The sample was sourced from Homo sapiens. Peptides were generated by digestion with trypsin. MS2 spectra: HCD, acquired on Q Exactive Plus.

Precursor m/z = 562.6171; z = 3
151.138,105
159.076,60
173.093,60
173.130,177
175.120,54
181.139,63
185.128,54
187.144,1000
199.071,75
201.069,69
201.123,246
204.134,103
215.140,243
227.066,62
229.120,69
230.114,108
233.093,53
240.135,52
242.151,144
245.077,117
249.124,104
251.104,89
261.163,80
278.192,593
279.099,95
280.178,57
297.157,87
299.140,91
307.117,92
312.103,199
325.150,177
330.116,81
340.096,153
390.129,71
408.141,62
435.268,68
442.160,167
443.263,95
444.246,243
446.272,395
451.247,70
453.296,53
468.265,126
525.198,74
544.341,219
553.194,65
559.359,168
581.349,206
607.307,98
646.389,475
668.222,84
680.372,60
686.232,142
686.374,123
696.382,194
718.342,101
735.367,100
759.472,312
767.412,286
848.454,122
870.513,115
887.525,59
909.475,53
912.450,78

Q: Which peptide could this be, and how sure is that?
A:
- EDYYDIQLSIK[+114.0429]GK - 95%

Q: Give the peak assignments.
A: y2 204.134, b2-H2O 227.066, b2 245.077, b3-H2O 390.129, b3 408.141, y7-H2O++ 435.268, DYY internal 442.160, SIK[+114.0429] internal 443.263, y3 446.272, b4-H2O 553.194, y4 559.359, y5 646.389, b5-H2O 668.222, b5 686.232, y6 759.472, y7-NH3 870.513, y7 887.525